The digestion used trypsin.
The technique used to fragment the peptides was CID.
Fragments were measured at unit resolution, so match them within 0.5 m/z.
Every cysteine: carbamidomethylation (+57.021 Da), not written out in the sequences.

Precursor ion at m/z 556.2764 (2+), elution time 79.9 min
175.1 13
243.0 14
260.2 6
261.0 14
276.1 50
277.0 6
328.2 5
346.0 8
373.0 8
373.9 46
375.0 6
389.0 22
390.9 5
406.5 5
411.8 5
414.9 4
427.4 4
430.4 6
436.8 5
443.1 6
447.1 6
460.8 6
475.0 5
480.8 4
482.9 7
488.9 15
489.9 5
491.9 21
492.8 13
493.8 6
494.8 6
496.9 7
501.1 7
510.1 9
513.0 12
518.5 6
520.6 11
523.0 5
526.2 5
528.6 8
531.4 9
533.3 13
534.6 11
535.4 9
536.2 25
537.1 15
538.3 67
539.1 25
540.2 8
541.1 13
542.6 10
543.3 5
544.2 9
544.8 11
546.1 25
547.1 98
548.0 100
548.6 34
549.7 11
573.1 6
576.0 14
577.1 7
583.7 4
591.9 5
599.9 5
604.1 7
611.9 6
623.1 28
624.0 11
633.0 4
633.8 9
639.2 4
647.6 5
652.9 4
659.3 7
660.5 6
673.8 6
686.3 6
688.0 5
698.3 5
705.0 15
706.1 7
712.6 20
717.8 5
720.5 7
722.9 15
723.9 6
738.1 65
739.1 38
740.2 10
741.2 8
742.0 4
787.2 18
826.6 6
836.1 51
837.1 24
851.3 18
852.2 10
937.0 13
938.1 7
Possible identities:
* (ac)-SMIDSFLTR (near certain, 99%)
PTMs: acetylation on the N-terminus
Matched intensity: 45%
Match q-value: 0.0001
Peaks accounted for: 175.1: y1+ +R | 276.1: y2+ +T | 389.0: y3+ +L | 536.2: y4+ +F | 623.1: y5+ +S | 738.1: y6+ +D | 851.3: y7+ +I | 261.0: b2+ +(ac)-SM | 373.9: b3+ +I | 488.9: b4+ +D | 576.0: b5+ +S | 722.9: b6+ +F | 836.1: b7+ +L | 243.0: b2-H2O+ | 705.0: b6-H2O+ | 346.0: a3+ | 547.1: prec-H2O++ | 375.0: b3+ M+1 | 489.9: b4+ M+1 | 577.1: b5+ M+1 | 624.0: y5+ M+1 | 706.1: b6-H2O+ M+1 | 723.9: b6+ M+1 | 739.1: y6+ M+1 | 837.1: b7+ M+1 | 852.2: y7+ M+1